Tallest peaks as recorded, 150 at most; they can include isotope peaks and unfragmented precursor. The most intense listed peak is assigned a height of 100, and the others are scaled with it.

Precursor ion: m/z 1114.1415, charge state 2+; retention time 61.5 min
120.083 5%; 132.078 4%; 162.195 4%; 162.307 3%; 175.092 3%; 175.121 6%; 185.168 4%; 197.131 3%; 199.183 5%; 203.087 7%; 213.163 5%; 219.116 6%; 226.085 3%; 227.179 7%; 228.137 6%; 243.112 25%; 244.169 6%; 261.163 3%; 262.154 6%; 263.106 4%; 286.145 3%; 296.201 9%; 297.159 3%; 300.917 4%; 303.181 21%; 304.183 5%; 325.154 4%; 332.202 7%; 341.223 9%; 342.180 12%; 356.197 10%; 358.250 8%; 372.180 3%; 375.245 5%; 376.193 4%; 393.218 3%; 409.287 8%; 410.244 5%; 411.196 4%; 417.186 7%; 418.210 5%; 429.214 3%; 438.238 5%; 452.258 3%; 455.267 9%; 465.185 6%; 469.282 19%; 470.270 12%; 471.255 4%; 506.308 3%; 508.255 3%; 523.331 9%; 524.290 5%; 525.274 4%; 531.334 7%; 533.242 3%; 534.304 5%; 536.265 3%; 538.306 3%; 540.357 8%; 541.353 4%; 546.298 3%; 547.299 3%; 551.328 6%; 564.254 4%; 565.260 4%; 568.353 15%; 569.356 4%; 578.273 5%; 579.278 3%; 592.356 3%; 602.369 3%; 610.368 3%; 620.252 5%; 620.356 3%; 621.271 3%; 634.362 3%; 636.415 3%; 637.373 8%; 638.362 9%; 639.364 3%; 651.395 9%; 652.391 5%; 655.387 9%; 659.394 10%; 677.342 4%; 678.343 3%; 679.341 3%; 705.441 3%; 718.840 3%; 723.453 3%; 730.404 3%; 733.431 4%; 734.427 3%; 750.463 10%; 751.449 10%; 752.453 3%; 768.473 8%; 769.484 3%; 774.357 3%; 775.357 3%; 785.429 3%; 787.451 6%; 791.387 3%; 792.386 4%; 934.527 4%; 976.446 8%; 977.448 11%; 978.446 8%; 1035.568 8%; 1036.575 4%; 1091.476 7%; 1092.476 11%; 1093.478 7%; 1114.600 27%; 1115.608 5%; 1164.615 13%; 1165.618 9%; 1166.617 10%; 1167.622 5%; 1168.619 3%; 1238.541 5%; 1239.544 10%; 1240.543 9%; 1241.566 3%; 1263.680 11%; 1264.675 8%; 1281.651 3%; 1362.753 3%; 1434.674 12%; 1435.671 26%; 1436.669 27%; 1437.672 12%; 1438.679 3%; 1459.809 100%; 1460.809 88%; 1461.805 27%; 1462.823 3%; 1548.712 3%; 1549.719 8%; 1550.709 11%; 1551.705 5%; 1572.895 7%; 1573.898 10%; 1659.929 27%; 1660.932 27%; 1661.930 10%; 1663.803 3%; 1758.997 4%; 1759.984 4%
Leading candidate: LLNQVSLPVVETFQGAGVISR
Probability: 0.99
PTMs: none
Elemental formula: C100H167N27O30
Measured neutral mass: 2226.268 Da
Residues whose order the peaks leave open: G17-I19
Assigned peaks:
imm. F: 120.08
y1: 175.12
a2: 199.18
b2: 227.18
internal AGV: 228.14
y2: 262.15
internal PVV: 296.20
b3: 341.22
internal NQV: 342.18
internal LNQ: 356.20
internal LPVV: 409.29
internal NQVS: 429.21
b4-NH3: 452.26
internal LNQV: 455.27
b4: 469.28
y5: 531.33
a5: 540.36
b5-NH3: 551.33
b5: 568.35
b5 iso1: 569.36
y6: 602.37
b6-H2O: 637.37
b6-NH3: 638.36
b6-NH3 iso1: 639.36
b6: 655.39
y7: 659.39
y14 2+: 730.40
b7-H2O: 750.46
b7-NH3: 751.45
b7-NH3 iso1: 752.45
b7: 768.47
y8: 787.45
y9: 934.53
y10: 1035.57
y10 iso1: 1036.58
y11: 1164.62
y11 iso1: 1165.62
y11 iso2: 1166.62
y11 iso3: 1167.62
y12: 1263.68
y12 iso1: 1264.68
y13: 1362.75
y14: 1459.81
y14 iso1: 1460.81
y14 iso2: 1461.81
y15: 1572.90
y15 iso1: 1573.90
y16: 1659.93
y16 iso1: 1660.93
y16 iso2: 1661.93
y17: 1759.00

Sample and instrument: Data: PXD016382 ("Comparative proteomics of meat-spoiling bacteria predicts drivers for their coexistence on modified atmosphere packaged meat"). Sample details: material: bacterial cells; medium: meat simulation medium; time: exponential growth phase. Proteins were proteolysed with trypsin. Recorded with HCD fragmentation (instrument: Q Exactive HF-X).